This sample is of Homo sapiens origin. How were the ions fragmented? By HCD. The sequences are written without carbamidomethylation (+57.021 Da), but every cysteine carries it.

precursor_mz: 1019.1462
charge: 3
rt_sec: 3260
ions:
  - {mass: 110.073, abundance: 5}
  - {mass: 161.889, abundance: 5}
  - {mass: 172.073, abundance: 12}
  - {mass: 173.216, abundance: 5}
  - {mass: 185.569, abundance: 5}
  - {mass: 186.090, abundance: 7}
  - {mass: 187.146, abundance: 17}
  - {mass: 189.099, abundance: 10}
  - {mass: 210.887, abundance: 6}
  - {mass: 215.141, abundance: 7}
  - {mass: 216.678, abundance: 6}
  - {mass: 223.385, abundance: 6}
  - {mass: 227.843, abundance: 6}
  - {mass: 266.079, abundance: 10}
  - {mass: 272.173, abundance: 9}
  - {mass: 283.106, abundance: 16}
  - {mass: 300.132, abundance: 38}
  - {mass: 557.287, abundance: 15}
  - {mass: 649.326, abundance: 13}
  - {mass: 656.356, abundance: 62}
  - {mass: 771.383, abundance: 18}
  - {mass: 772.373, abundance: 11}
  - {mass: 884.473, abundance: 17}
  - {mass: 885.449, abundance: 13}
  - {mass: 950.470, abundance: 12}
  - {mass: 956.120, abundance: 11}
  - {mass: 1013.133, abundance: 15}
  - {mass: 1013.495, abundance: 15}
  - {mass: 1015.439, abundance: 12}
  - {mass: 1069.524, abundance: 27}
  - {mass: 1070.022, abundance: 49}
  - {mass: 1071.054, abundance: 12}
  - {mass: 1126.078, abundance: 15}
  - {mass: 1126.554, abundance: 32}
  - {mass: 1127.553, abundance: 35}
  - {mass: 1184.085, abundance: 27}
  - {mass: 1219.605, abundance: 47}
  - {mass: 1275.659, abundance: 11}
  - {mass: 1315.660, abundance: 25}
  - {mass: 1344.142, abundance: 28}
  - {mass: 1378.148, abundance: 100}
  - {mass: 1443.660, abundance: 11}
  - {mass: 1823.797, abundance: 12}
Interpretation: GQCCIADLGLAVMHSQSTNQLDVGNNPR
Conf.: fairly high
Modifications: only the fixed ones
Calculated monoisotopic mass: 3054.4070 Da
Matched intensity: 32%
From protein: Activin receptor type-1 (ACVR1, Q04771)
Species: Homo sapiens
Measured neutral mass: 3054.417 Da
Order not fixed by the main ion series: G1-Q2, I5-D7, G9-Q20, G24-N26, P27-R28
Identified fragments:
| m/z | ion |
|---|---|
| 656.36 | y6 |
| 1070.02 | y20 2+ M+1 |
| 1069.52 | y20 2+ |
| 771.38 | y7 |
| 884.47 | y8 |
| 557.29 | y5 |
| 1013.50 | prec-NH3 3+ |
| 1126.08 | y21 2+ |
| 649.33 | y12-NH3 2+ |
| 1275.66 | y24 2+ |
| 272.17 | y2 |
| 186.09 | b2 |
| 110.07 | imm H |